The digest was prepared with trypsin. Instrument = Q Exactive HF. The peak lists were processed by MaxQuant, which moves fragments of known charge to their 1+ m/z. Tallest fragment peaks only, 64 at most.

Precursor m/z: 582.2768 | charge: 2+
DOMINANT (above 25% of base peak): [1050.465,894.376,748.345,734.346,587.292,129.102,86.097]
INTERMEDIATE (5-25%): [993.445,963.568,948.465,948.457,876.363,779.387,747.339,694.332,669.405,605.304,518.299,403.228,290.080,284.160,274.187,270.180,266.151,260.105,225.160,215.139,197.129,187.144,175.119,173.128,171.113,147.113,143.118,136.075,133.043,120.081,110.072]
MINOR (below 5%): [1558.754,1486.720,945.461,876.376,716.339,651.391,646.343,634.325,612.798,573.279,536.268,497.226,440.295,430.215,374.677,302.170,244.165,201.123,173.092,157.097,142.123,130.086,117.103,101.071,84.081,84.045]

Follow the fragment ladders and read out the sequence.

Precursor: m/z 582.2768; charge: 2+; neutral mass: 1162.539 Da.

y fragments, read from the C-terminus, starting with one water and one proton (19.018):
y1 175.119: +156.101 = R
y2 274.187: +99.068 = V
y3 403.228: +129.041 = E
y(n) 605.304: +202.076 = a gap consistent with A + M, or D + S, or T + T
y(n) 734.346: +129.042 = E
y(n) 894.376: +160.030 = C(+57.02)
y(n) 993.445: +99.069 = V
y(n) 1050.465: +57.020 = G
Subtracting the last y ion from MH+: 113.08 = L/I

b series, read from the N-terminus, beginning at a proton (1.007):
b2 171.113: +170.106 = a gap consistent with A + V, or G + L/I
b3 270.180: +99.067 = V
b4 430.215: +160.035 = C(+57.02)

The steps fix LGVC(cam)E<gap 202.076>EVR, where a mass stands for residues that they leave open. Leu and Ile weigh the same, so both are written L.

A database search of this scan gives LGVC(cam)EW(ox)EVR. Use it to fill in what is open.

202.076: W(ox), 202.074 by calculation
Whole peptide: calculated 1162.544 Da, measured 1162.539.

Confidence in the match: strong
Fragment assignments: y1 at 175.119, y2 at 274.187, y3 at 403.228, y4 at 605.304, y5 at 734.346, y6 at 894.376, y7 at 993.445, y7^2+ at 497.226, y8 at 1050.465, b2 at 171.113, b3 at 270.180, b4 at 430.215, y4-H2O at 587.292, y5-H2O at 716.339, y6-H2O at 876.363, a2 at 143.118, precursor-H2O^2+ at 573.279, internal-GV-CO at 129.102, internal-GV at 157.097, internal-VC(cam) at 260.105, internal-C(cam)E at 290.080, imm E-H2O at 84.045, imm L/I at 86.097, imm C(cam) at 133.043